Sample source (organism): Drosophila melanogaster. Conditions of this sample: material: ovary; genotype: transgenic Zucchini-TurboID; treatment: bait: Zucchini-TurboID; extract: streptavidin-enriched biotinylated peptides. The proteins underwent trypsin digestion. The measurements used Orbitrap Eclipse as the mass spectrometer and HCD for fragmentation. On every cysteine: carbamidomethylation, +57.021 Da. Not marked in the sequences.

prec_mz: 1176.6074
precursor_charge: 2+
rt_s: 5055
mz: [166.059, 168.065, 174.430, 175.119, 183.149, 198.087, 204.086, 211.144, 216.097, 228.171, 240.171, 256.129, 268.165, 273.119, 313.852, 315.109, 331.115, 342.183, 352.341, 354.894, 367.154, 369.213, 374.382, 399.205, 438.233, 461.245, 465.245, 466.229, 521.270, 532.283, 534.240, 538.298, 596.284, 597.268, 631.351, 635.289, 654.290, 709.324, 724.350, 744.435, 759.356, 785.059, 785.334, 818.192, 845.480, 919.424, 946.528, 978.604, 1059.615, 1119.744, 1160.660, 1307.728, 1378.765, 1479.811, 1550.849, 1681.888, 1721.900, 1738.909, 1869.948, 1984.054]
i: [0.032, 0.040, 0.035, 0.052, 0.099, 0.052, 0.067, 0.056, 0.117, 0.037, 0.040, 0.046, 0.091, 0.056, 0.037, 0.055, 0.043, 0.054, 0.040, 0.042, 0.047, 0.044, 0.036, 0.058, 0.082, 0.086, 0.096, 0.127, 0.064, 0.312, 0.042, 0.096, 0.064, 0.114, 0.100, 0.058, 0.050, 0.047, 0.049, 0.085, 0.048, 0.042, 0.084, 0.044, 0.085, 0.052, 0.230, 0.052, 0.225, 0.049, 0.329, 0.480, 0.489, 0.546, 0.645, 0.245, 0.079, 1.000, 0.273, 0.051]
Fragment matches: 175.119 [y1], 461.245 [y4], 532.283 [y5], 631.351 [y6], 744.435 [y7], 845.480 [y8], 946.528 [y9], 1059.615 [y10], 1160.660 [y11], 1307.728 [y12], 1378.765 [y13], 1479.811 [y14], 1550.849 [y15], 1681.888 [y16], 1738.909 [y17], 1869.948 [y18], 216.097 [b2], 273.119 [b3], 198.087 [b2-18], 465.245 [b5-18], 466.229 [b5-17], 596.284 [b6-18], 597.268 [b6-17], 654.290 [b7-17], 785.334 [b8-17], 183.149 [int. PL-28], 211.144 [int. PL], 256.129 [int. TGP], 268.165 [int. GPL], 342.183 [int. PLM], 369.213 [int. TGPL], 399.205 [int. GPLM]
Sequences that fit:
1) NTGPLMGMATAFTLTTLVATNAR (prob. 99%)
Modifications: none
Formula: C101H170N28O32S2
Theoretical neutral mass: 2351.1977 Da
Species: Drosophila melanogaster
Neutral mass: 2351.200 Da
Peptide ends: one end was not made by the enzyme